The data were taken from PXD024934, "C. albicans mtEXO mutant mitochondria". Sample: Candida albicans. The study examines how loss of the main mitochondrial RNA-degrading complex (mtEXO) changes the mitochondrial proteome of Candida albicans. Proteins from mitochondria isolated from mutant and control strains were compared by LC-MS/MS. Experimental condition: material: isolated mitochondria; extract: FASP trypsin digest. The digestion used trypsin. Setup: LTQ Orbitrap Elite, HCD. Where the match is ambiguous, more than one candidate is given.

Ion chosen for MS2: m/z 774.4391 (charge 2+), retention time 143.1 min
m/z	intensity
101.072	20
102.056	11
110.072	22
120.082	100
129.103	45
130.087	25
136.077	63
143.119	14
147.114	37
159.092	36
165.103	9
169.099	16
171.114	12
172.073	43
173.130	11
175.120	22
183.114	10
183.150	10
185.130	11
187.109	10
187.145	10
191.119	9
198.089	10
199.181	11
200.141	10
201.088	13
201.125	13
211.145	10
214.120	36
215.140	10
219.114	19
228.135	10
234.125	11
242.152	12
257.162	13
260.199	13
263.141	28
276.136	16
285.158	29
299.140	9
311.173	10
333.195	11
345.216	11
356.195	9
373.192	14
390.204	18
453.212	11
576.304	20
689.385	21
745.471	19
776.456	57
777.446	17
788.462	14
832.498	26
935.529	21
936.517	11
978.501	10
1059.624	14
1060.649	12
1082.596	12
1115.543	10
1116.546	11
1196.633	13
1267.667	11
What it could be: {"VNFQNISPFQLLK": "confident, 99%"}
Elemental formula: C73H114N18O19
Monoisotopic mass: 1546.8508 Da
Precursor error: +8.3 ppm
Explained intensity: 31%
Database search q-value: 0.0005
Organism: Candida albicans
Residues the ladder does not order: V1-N2, F3-Q4, N5-I6, P8-L11
Fragment matches: y1 (147.114), y2 (260.199), y6 (745.471), y7 (832.498), y9 (1059.624), b2 (214.120), y1-H2O (129.103), y1-NH3 (130.087), a3 (333.195), internal QNI (356.195), internal PFQ (373.192), Q immonium (101.072), F immonium (120.082)